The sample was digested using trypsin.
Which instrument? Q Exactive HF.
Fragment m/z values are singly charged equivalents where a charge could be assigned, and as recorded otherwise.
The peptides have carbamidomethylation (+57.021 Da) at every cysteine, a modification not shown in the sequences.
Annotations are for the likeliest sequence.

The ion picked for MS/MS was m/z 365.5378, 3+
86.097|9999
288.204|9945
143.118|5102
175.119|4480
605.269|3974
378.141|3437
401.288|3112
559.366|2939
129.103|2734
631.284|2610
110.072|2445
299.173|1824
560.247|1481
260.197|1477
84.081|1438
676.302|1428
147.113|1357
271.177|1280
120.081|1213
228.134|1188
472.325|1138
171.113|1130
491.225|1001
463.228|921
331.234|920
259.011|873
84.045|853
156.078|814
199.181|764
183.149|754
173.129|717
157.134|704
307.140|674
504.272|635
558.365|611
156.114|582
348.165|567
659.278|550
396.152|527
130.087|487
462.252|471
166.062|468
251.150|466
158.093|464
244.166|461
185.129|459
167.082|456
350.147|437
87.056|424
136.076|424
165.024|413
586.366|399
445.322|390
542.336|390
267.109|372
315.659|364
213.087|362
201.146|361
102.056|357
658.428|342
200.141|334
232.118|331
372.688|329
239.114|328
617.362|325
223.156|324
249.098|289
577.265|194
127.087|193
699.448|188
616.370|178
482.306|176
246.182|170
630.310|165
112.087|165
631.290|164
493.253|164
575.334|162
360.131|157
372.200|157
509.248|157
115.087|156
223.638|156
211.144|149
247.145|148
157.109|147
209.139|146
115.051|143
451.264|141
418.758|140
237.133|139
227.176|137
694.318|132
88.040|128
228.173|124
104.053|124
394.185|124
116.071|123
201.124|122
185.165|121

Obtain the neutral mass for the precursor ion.
A neutral mass of 1093.592 Da follows from (m/z − 1.00728) × 3.

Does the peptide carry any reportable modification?
No, none to report.

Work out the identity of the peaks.
- y(1) +R, 175.119
- y(2) +I, 288.204
- y(3) +L, 401.288
- y(3)++, 201.146
- y(4) +A, 472.325
- y(5) +N, 586.366
- y(6) +I, 699.448
- y(7)++ +H, 418.758
- b(3) +EEH, 396.152
- b(6) +INA, 694.318
- y(1)-H2O, 157.109
- y(1)-NH3, 158.093
- y(2)-NH3, 271.177
- b(3)-H2O, 378.141
- b(4)-H2O, 491.225
- b(5)-H2O, 605.269
- b(6)-H2O, 676.302
- a(1), 102.056
- internal AL-CO, 157.134
- internal AL, 185.129
- internal LI-CO, 199.181
- internal IN-CO, 200.141
- internal HI-CO, 223.156
- internal LI, 227.176
- internal IN, 228.134
- internal EH-CO, 239.114
- internal EH-H2O, 249.098
- internal HI, 251.150
- internal EH, 267.109
- internal INA, 299.173
- imm E-H2O, 84.045
- imm L/I, 86.097
- imm N, 87.056
- imm H, 110.072
- imm R-NH3, 112.087

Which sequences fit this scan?
EEHINALIR - near certain